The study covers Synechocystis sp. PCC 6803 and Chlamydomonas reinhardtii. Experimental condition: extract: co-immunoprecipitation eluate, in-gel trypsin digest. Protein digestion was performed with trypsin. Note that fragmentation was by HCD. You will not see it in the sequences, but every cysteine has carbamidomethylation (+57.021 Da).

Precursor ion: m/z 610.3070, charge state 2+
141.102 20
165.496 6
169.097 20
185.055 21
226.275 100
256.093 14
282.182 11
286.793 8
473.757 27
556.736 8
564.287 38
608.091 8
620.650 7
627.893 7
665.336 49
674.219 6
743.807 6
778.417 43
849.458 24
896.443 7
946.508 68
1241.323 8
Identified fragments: {"564.287": "y5", "665.336": "y6", "778.417": "y7", "849.458": "y8", "946.508": "y9", "473.757": "y9²⁺", "185.055": "b2-H2O", "256.093": "b3-H2O", "141.102": "int(AP-CO)", "169.097": "int(AP)", "282.182": "int(PAL)"}
Best match: DSAPALTGAFNR [0.90]
Elemental formula: C52H82N16O18
Theoretical neutral mass: 1218.5993 Da
Error: +0.1 ppm
Share of listed intensity explained: 66%
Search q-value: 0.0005
Taxon: Chlamydomonas reinhardtii
Order not fixed by the main ion series: D1-A3, G8-R12